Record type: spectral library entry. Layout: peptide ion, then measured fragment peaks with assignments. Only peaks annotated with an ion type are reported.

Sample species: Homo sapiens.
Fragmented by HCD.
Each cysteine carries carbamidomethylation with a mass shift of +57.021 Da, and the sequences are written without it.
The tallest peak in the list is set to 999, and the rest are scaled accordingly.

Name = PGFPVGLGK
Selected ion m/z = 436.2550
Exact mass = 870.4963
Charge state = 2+
"M/Z","int","ion"
"120.081","581","imm(F)"
"127.087","200","a2"
"129.103","394","y1-H2O"
"130.087","139","y1-NH3"
"143.118","142","internal GL-CO"
"147.113","178","y1"
"155.082","999","b2"
"169.134","114","internal PV-CO"
"171.113","103","internal GL"
"197.129","76","internal PV"
"204.135","218","y2"
"254.150","128","internal PVG"
"302.151","212","b3"
"317.220","67","y3"
"367.237","94","internal PVGL"
"374.241","263","y4"
"473.306","67","y5"
"570.363","684","y6"
"717.431","135","y7"
"774.452","384","y8"
Match probability: 0.99

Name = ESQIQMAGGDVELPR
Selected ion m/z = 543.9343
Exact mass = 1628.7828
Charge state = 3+
"M/Z","int","ion"
"129.066","90","internal AG"
"175.119","179","y1"
"230.077","135","internal GGD"
"242.150","111","internal QI"
"255.145","144","y2-NH3"
"272.171","303","y2"
"301.114","91","internal AGGD"
"327.129","360","b3-H2O"
"345.140","239","b3"
"385.255","428","y3"
"440.215","215","b4-H2O"
"458.228","123","b4"
"514.298","999","y4"
"568.273","166","b5-H2O"
"613.366","472","y5"
"699.307","114","b6-H2O"
"728.395","157","y6"
"785.416","213","y7"
"842.436","956","y8"
"913.472","292","y9"
Match probability: 0.99

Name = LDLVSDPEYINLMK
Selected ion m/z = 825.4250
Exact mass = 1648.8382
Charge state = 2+
"M/Z","int","ion"
"136.076","76","imm(Y)"
"147.112","95","y1"
"185.164","322","internal LV-CO"
"201.123","310","a2"
"213.159","157","internal LV"
"227.102","141","internal PE"
"228.134","69","internal IN"
"229.118","779","b2"
"278.153","91","y2"
"314.207","128","a3"
"328.186","160","internal DLV"
"342.201","999","b3"
"390.165","148","internal PEY"
"415.219","71","internal DLVS"
"441.272","69","b4"
"503.250","73","internal PEYI"
"505.280","287","y4"
"617.294","64","internal PEYIN"
"618.368","116","y5"
"730.378","116","internal PEYINL"
"781.428","163","y6"
"1007.521","982","y8"
"1122.552","113","y9"
"1209.578","398","y10"
"1308.654","98","y11"
Match probability: 0.99

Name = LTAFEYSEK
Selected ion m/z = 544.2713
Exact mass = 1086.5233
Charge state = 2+
"M/Z","int","ion"
"120.081","170","imm(F)"
"129.103","119","y1-H2O"
"136.076","30","imm(Y)"
"145.098","78","internal TA-CO"
"147.113","84","y1"
"173.093","33","internal TA"
"187.145","531","a2"
"191.118","95","internal AF-CO"
"197.129","346","b2-H2O"
"215.140","268","b2"
"219.113","124","internal AF"
"258.145","74","y2-H2O"
"268.167","189","b3-H2O"
"276.157","75","y2"
"277.119","106","internal FE"
"348.156","82","internal AFE"
"363.188","253","y3"
"526.255","280","y4"
"637.285","59","y5-H2O"
"655.295","285","y5"
"802.364","435","y6"
"873.401","999","y7"
"974.450","412","y8"
Match probability: 0.99

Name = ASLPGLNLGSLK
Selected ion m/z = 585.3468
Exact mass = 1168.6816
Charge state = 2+
"M/Z","int","ion"
"129.102","24","y1-H2O"
"130.086","15","y1-NH3"
"131.081","13","a2"
"141.066","13","b2-H2O"
"147.113","39","y1"
"155.081","51","internal PG"
"159.076","40","b2"
"254.149","170","b3-H2O"
"260.196","13","y2"
"268.165","30","internal LPG"
"272.160","11","b3"
"347.228","12","y3"
"382.208","34","internal PGLN"
"404.249","55","y4"
"440.768","17","y9-H2O++"
"441.261","14","y9-NH3++"
"449.771","999","y9++"
"495.291","28","internal PGLNL"
"506.313","72","y10++"
"517.334","41","y5"
"631.376","84","y6"
"744.459","67","y7"
"801.482","252","y8"
"880.520","40","y9-H2O"
"898.534","810","y9"
"1011.618","12","y10"
Match probability: 0.99